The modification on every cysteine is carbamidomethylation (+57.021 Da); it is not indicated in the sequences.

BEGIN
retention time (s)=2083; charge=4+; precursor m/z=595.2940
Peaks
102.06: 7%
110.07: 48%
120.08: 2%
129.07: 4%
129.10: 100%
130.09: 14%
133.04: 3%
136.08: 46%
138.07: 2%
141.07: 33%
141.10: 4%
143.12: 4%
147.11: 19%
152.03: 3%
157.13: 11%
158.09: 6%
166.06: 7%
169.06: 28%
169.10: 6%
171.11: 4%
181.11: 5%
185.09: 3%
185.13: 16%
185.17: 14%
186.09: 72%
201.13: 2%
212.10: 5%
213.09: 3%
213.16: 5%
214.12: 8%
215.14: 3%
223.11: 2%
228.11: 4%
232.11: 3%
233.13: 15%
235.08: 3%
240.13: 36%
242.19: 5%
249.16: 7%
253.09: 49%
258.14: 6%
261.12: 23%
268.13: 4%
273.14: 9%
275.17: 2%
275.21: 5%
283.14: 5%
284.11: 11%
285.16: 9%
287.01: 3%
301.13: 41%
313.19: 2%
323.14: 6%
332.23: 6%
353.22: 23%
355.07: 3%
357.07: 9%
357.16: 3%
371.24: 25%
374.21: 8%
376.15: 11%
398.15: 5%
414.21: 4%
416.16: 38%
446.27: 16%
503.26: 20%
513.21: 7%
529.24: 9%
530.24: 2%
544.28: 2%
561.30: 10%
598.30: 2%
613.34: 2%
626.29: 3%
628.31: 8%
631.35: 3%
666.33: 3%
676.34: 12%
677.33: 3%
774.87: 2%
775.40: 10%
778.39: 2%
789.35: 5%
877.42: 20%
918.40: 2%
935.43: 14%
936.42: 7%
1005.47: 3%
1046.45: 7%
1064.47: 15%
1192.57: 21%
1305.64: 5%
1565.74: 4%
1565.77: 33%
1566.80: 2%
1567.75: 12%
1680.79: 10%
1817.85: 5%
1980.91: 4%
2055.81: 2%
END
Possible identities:
1. ANVIYHDPYIKECVDDNGKK - 99%
PTMs: only the fixed ones; Molecular formula: C104H160N28O34S; Theoretical neutral mass: 2377.1372 Da; Error: +4.1 ppm; Intensity explained: 51%; Backbone bonds with an ion: 15 of 19; Observed mass: 2377.147 Da; Residues whose order the peaks leave open: A1-N2, Y5-H6, P8-Y9, V14-D15
Ions assigned: 102.06 Imm-E | 110.07 Imm-H | 129.10 y1-H2O | 130.09 y1-NH3 | 133.04 Imm-C(cam) | 136.08 Imm-Y | 147.11 y1 | 158.09 a2 | 169.06 b2-NH3 | 186.09 b2 | 268.13 b3-NH3 | 275.21 y2 | 285.16 b3 | 332.23 y3 | 374.21 int PYI | 376.15 int DPY | 414.21 int IYH | 416.16 int YHD | 446.27 y4 | 513.21 int YHDP | 529.24 int IYHD | 544.28 b5-NH3 | 631.35 int PYIKE | 774.87 y13-NH3++ | 775.40 y7 | 918.40 y8-NH3 | 935.43 y8 | 1046.45 y9-H2O | 1064.47 y9 | 1192.57 y10 | 1305.64 y11 | 1565.77 y13 | 1680.79 y14 | 1817.85 b15 | 1980.91 y16

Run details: Sample conditions: material: cell pellet. Proteins were cut into peptides with trypsin. The instrument was Q Exactive.